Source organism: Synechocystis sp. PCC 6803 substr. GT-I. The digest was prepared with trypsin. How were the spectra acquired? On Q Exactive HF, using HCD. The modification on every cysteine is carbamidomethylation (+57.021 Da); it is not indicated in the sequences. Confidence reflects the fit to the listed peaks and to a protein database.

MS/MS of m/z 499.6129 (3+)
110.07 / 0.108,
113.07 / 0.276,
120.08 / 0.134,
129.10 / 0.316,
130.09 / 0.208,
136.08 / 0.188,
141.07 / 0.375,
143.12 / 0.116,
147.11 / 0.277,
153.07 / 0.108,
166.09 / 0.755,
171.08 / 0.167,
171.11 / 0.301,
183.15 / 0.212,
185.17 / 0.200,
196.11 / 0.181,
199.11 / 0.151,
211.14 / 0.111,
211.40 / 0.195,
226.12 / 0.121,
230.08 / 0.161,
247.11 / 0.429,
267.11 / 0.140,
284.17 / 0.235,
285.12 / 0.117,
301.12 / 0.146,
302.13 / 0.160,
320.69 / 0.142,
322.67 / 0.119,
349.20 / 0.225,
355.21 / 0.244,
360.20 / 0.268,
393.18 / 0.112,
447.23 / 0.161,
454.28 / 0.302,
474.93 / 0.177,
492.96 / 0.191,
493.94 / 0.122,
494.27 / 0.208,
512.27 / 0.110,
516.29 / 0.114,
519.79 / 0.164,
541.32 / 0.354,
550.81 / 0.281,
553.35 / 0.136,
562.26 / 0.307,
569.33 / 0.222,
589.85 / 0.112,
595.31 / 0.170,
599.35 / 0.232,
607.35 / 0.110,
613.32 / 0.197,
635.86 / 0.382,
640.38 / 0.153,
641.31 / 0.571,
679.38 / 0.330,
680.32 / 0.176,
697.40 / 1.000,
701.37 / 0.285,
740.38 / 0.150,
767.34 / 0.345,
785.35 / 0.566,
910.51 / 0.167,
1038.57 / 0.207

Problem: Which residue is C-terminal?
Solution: K (lysine).

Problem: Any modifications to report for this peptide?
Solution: Yes - oxidation on M2.

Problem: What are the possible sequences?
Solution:
* VM(+15.99)IVGAGGVGSVVAHK 99%

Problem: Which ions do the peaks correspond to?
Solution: 110.07 imm. H; 129.10 y1-H2O; 130.09 y1-NH3; 147.11 y1; 247.11 b2; 284.17 y2; 320.69 y6++; 349.20 y7++; 355.21 y3; 360.20 b3; 454.28 y4; 493.94 precursor-NH3+++; 494.27 precursor-NH3+++ 13C; 516.29 b5; 519.79 y12++; 553.35 y5; 569.33 y13++; 640.38 y6; 697.40 y7; 701.37 b8; 910.51 y10; 1038.57 y12

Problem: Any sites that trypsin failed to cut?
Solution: Zero.

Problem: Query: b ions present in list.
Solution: b2, b3, b5 and b8.